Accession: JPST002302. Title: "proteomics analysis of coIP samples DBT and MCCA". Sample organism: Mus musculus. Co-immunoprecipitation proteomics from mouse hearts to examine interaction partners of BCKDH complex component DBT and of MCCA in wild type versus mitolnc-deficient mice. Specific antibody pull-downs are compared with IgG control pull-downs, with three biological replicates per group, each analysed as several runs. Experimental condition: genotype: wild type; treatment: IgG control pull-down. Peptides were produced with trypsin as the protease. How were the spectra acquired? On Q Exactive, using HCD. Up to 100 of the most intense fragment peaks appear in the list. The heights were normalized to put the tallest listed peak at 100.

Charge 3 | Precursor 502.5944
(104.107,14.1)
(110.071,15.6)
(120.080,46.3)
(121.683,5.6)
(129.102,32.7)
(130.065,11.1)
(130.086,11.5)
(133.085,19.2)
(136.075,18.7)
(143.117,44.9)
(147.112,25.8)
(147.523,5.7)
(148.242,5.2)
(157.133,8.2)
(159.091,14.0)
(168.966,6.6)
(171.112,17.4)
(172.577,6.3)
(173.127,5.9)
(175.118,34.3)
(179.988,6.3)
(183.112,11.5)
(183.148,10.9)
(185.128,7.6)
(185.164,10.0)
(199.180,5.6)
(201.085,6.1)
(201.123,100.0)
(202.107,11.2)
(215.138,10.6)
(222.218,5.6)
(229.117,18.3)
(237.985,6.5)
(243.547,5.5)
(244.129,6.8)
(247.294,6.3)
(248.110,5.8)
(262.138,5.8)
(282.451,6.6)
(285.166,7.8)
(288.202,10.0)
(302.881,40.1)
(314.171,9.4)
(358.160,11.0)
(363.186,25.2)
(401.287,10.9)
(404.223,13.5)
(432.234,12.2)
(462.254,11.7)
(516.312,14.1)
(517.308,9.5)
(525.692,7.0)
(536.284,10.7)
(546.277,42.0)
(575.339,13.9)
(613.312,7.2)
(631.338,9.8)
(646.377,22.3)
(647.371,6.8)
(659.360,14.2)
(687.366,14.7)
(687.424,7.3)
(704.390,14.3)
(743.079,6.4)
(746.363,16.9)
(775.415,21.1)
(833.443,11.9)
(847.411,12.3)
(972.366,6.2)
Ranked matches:
- RQFNLTDDDLLR 0.99
Molecular formula: C64H104N20O22 | Calculated monoisotopic mass: 1504.7634 Da | Precursor error: -1.3 ppm | Intensity explained: 23% | Measured neutral mass: 1504.761 Da | Order taken from the database: R1-Q2
Annotated peaks:
120.080	immonium F
175.118	y1
285.166	b2
288.202	y2
401.287	y3
432.234	b3
516.312	y4
546.277	b4
631.338	y5
659.360	b5
746.363	y6
847.411	y7